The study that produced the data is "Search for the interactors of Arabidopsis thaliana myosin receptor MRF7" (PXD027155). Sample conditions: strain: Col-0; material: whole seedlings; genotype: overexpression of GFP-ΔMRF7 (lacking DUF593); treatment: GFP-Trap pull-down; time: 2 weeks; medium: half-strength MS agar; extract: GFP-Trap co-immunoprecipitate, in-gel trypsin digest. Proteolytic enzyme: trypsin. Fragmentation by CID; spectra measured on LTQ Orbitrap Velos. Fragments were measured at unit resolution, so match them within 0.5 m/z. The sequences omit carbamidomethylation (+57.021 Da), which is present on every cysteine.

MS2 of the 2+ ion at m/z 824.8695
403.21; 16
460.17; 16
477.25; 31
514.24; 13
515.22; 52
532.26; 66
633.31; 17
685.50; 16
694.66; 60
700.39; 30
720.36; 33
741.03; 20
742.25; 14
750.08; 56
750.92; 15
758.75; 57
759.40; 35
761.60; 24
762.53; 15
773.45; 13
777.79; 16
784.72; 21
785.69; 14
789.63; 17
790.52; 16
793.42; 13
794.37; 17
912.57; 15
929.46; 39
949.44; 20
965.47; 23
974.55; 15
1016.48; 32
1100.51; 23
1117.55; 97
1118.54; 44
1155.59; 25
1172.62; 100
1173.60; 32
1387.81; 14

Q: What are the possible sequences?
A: CNKEPAQTSGVSQEN (prob. 99%)

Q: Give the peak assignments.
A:
y4: 477.25
y6: 633.31
y7: 720.36
y9: 949.44
y11: 1117.55
b3: 403.21
b4: 532.26
b6: 700.39
b8: 929.46
b9: 1016.48
b11: 1172.62
b13: 1387.81
b13²⁺: 694.66
y4-NH3: 460.17
y11-NH3: 1100.51
b4-H2O: 514.24
b4-NH3: 515.22
b11-NH3: 1155.59
y11 iso1: 1118.54
b11 iso1: 1173.60